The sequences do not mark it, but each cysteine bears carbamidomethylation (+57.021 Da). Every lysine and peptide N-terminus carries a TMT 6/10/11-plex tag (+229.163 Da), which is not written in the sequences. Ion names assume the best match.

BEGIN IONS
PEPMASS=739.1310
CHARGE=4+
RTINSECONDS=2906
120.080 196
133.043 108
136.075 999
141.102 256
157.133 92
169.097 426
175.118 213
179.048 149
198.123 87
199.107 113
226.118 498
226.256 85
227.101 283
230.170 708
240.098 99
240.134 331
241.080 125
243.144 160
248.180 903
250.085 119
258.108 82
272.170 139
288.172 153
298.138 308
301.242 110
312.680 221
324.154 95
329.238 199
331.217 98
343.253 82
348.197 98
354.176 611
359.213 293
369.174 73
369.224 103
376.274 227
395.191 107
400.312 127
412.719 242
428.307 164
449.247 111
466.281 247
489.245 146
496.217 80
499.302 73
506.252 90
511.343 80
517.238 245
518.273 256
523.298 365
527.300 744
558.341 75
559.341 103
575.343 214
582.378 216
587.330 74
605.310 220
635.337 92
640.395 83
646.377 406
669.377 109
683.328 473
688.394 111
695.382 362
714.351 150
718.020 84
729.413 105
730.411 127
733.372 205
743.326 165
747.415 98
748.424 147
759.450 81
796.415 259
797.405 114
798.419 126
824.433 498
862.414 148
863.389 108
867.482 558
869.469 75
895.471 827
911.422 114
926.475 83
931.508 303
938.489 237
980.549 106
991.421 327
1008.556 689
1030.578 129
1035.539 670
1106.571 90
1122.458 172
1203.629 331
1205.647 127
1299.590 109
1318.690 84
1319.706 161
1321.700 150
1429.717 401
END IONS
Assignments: y1 +R at 175.118, y2 +P at 272.170, y3 +P at 369.224, y4 +P at 466.281, y5 +G at 523.298, y6 +C at 683.328, y7 +L at 796.415, y9 +AA at 938.489, y10 +P at 1035.539, y10++ at 518.273, y11 +A at 1106.571, y12 +P at 1203.629, y14 +PE at 1429.717, b1 +E at 359.213, b3 +PA at 527.300, b5 +PA at 695.382, b6 +E at 824.433, b7 +A at 895.471, b8 +L at 1008.556, y4-NH3 at 449.247, a1 at 331.217, a3 at 499.302, int. APA at 240.134, int. PAE at 298.138, int. PEP at 324.154, int. PQQ at 354.176, int. APAE at 369.174, int. PEPA at 395.191, int. PQQY at 517.238, immonium C(cam) at 133.043, immonium Y at 136.075, cleaved tag at 230.170
Proposed sequence: EPAPAEALPQQYPEPAPAALCGPPPR (0.99)
Chemical formula: C130[13C]4H206N33[15N]O39S | Matched intensity: 49% | Bond coverage: 18 of 25 | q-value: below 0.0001 | Organism: Homo sapiens

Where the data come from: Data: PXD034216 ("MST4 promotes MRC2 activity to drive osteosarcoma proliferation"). Origin (species): Homo sapiens. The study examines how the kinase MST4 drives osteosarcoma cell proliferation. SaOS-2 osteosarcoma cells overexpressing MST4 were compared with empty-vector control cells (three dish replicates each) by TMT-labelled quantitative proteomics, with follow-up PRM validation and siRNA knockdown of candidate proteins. Experimental condition: strain: SaOS-2; material: osteosarcoma cells; tmt mix: MST4 overexpression and empty vector control, three replicates each. The digesting enzyme was trypsin. Instrument: Orbitrap Fusion, HCD.